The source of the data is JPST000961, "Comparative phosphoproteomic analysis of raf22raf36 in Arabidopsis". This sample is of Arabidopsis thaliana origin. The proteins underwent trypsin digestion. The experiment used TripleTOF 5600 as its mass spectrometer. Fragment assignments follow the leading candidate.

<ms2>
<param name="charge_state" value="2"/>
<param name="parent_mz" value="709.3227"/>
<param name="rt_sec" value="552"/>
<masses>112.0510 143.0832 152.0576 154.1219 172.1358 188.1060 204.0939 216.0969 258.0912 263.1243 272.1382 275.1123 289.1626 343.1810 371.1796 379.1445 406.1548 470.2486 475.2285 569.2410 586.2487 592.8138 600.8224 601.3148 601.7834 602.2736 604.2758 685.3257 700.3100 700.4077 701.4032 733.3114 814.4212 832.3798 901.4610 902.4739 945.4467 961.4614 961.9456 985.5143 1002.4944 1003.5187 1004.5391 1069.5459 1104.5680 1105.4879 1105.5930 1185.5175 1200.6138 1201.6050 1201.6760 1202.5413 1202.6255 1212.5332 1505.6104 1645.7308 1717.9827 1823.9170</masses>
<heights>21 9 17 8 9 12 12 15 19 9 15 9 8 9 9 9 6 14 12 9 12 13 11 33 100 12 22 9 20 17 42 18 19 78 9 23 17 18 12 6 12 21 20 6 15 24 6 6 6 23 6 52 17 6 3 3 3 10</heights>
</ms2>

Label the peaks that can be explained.
289.1626 is y2 +NR; 475.2285 is y4 +GE; 604.2758 is y5 +E; 733.3114 is y6 +E; 832.3798 is y7 +V; 945.4467 is y8 +I; 1105.4879 is y9 +C[Carbamidomethyl]; 1202.5413 is y10 +P; 601.7834 is y10(2+); 216.0969 is b2 +NT; 685.3257 is b6; 272.1382 is y2-NH3; 586.2487 is y5-H2O; 1185.5175 is y10-NH3; 569.2410 is b5-NH3; 188.1060 is a2; 700.3100 is precursor-H2O(2+); 258.0912 is internal-PC[Carbamidomethyl]

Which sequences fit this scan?
#1 NTPC[Carbamidomethyl]IVEEGENR [0.99]

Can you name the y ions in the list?
y2, y4, y5, y6, y7, y8, y9 and y10.

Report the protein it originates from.
6-phosphofructo-2-kinase/fructose-2,6-bisphosphatase (FKFBP, Q9MB58), residues 93 to 104 (not unique: other genes encoding it, 4).